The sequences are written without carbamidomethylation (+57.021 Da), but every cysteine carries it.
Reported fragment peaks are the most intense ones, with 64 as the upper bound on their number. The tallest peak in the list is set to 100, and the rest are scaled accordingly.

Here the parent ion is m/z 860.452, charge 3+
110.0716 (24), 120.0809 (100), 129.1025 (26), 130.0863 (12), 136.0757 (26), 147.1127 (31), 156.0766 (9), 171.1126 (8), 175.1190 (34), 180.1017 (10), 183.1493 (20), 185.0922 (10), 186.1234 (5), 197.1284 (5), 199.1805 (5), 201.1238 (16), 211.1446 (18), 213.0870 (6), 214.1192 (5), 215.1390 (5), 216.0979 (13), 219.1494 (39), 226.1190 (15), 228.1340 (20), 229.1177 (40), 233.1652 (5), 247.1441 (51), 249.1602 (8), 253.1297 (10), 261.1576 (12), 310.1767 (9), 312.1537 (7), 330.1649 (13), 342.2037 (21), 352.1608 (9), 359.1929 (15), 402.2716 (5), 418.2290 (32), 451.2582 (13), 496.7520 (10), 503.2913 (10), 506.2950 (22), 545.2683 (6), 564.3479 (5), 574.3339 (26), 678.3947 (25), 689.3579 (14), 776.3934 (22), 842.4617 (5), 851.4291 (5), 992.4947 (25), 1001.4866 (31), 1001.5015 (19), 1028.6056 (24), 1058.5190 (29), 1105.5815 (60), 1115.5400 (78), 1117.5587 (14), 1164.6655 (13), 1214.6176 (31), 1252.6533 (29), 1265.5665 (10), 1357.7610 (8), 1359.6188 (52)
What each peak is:
175.1190  y1 +R
503.2913  y5
574.3339  y6 +A
689.3579  y7 +D
776.3934  y8 +S
1001.5015  y10 +PQ
1058.5190  y11 +G
1115.5400  y12 +G
1214.6176  y13 +V
201.1238  b2 +TV
451.2582  b4 +IH
564.3479  b5 +I
678.3947  b6 +N
992.4947  b9 +PCG
496.7520  b9^2+
1105.5815  b10 +L
1252.6533  b11 +F
171.1126  int GL
197.1284  int LT-H2O
214.1192  int VGG
215.1390  int LT
216.0979  int QS
226.1190  int PQ
228.1340  int IN
233.1652  int LF-CO
261.1576  int LF
110.0716  imm. H
120.0809  imm. F
Top candidate: TVIHINPCGLFIVGGPQSDAGLTGR
Estimated confidence: 99%
PTMs: only the fixed ones
Chemical formula: C113H183N33O34S
Theoretical neutral mass: 2578.3326 Da
Matched intensity: 51%
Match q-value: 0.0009
Neutral mass: 2578.334 Da
Order not fixed by the main ion series: T1-V2, I3-H4, P7-G9, P16-Q17, G21-G24

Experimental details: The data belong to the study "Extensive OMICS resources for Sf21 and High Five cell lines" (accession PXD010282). The study's record names Spodoptera frugiperda and Trichoplusia ni. Conditions of this sample: strain: Sf21; material: cells; extract: tryptic peptides, high pH reversed-phase prefractionated; method: MaxQuant Andromeda peak list, HCD FTMS. The peptides come from proteins digested with trypsin. Charge deconvolution was applied to those fragments whose charge was readable.